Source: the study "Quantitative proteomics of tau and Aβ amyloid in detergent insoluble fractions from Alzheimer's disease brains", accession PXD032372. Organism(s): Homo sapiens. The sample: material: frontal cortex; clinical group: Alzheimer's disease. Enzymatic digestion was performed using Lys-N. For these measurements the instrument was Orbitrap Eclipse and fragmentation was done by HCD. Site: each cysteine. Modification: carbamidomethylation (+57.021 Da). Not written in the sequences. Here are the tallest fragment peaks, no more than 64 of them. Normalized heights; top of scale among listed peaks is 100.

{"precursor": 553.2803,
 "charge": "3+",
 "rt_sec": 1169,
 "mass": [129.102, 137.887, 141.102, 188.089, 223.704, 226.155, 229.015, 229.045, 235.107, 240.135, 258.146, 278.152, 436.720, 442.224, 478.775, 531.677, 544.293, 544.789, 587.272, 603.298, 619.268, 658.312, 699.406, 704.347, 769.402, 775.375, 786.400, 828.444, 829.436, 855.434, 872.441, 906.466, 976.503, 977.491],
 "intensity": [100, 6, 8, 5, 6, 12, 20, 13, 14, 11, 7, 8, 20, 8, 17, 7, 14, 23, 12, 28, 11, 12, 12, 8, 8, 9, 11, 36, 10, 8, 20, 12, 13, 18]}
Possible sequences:
  KAEEEKAPATPKTEE - probable
Formula: C70H116N18O28
Error: -0.9 ppm
Explained intensity: 24%
Source protein: Neurofilament heavy polypeptide (NEFH, P12036)
Residues: 841-855
Species: Homo sapiens
Observed mass: 1656.819 Da
Order taken from the database: K1-E5, K6-A7, P11-E15
Explained peaks: 240.135 int. APA, 436.720 y8(2+), 442.224 b8(2+), 587.272 b5, 603.298 y5, 704.347 y6, 775.375 y7, 786.400 b7, 872.441 y8